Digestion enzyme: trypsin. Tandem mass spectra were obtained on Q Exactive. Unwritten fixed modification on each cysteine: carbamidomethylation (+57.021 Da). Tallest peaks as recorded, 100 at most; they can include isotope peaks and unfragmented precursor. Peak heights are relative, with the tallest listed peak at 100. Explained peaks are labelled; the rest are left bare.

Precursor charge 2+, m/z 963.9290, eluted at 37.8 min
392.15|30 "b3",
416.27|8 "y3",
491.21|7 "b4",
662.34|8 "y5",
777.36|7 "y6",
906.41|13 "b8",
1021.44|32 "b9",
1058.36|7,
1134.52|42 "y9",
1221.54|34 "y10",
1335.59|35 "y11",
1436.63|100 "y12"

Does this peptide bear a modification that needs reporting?
No modifications to list.

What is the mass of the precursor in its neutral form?
Taking the proton mass 1.00728 off the m/z and then multiplying by 2 gives 1925.843 Da.

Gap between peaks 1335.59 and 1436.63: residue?
Subtraction gives 101.04, which matches the residue mass of threonine (T) (101.05).

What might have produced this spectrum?
1. FDEVTNSLDEDMDQIR [0.99]

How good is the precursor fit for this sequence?
A theoretical m/z of 963.9229 puts the error at +6.3 ppm.

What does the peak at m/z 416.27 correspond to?
That's y3 at m/z 416.27, in other words the last 3 residues (QIR), charge 1+.